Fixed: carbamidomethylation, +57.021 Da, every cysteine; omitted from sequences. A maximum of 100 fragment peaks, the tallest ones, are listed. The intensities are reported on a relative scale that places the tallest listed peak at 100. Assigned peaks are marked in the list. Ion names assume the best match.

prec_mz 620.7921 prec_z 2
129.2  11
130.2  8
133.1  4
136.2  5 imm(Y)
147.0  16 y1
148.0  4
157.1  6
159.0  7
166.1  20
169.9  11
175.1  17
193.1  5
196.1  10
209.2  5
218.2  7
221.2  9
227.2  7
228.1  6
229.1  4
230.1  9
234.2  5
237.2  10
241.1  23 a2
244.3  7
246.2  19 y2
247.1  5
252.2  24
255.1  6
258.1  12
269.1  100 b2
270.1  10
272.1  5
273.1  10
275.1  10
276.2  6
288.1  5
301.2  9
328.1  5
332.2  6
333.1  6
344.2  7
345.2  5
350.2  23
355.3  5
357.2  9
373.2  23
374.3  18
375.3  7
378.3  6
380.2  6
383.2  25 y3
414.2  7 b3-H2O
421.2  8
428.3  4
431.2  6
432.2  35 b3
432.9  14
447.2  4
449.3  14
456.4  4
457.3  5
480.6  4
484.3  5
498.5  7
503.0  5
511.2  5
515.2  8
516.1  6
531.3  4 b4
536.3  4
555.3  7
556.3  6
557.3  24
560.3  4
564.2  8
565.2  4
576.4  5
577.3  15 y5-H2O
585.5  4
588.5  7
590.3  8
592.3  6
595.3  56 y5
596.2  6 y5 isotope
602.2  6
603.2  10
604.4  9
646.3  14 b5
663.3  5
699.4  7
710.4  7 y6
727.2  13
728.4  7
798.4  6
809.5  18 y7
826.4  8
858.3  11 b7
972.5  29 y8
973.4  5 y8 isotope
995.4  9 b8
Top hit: MHYVDPDHVK
Probability correct: 99%
Other candidates: none found
Modifications: none
Monoisotopic mass: 1239.5706 Da
Matched intensity: 38%
Bond coverage: 7 of 9
Protein: Lactosylceramide alpha-2,3-sialyltransferase (ST3GAL5, Q9UNP4)
Residues: 97-106
Taxon: Homo sapiens
Precursor neutral mass: 1239.570 Da
Order not fixed by the main ion series: M1-H2, P6-D7

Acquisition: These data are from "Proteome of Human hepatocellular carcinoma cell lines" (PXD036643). The sample material stems from Homo sapiens. Recorded for this sample: run type: fraction series; strain: HCCLM3; material: cultured cells; health: hepatocellular carcinoma; medium: DMEM with 10% fetal bovine serum; extract: whole-cell lysate tryptic peptides, high-pH reversed-phase fractionated; fraction: 2. The digesting enzyme was trypsin. The measurements used Q Exactive HF as the mass spectrometer and HCD for fragmentation. Expect fragment mass errors of up to 0.5 m/z.